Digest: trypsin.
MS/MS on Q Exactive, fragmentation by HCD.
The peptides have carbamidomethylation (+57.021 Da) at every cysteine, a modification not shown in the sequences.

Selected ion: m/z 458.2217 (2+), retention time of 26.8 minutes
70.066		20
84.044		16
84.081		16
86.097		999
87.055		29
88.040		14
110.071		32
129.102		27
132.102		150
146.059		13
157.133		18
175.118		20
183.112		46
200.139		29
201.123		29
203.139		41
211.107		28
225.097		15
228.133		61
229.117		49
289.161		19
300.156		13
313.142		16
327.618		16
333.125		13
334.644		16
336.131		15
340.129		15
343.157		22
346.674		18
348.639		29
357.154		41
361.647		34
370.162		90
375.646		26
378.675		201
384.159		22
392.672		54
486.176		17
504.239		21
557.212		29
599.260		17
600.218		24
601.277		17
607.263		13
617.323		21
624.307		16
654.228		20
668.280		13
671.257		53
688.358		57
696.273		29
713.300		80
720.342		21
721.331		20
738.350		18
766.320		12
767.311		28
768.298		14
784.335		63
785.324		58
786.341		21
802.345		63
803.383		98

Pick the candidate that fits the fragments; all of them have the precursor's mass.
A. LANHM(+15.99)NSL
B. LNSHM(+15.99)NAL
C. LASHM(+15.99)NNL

B: LNSHM(+15.99)NAL. b and y ions matched to peaks: 4 for A, 10 for B and 4 for C.

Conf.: very likely
Alternative assignments: LNSH(+15.99)MNAL [long shot]
Interpreted peaks for the first candidate: 86.10 (immonium L/I), 87.06 (immonium N), 110.07 (immonium H), 132.10 (y(1)), 200.14 (a(2)), 203.14 (y(2)), 211.11 (b(2)-17), 225.10 (internal-SH), 228.13 (b(2)), 300.16 (y(3)-17), 348.64 (b(6)-17(2+)), 357.15 (b(6)(2+)), 384.16 (b(7)-17(2+)), 392.67 (b(7)(2+)), 486.18 (internal-NSHM(+15.99)), 599.26 (b(5)), 601.28 (y(5)), 624.31 (y(6)-64), 696.27 (b(6)-17), 713.30 (b(6)), 720.34 (b(7)-64), 738.35 (y(7)-64), 766.32 (b(7)-18), 767.31 (b(7)-17), 784.34 (b(7)), 785.32 (y(7)-17), 802.35 (y(7))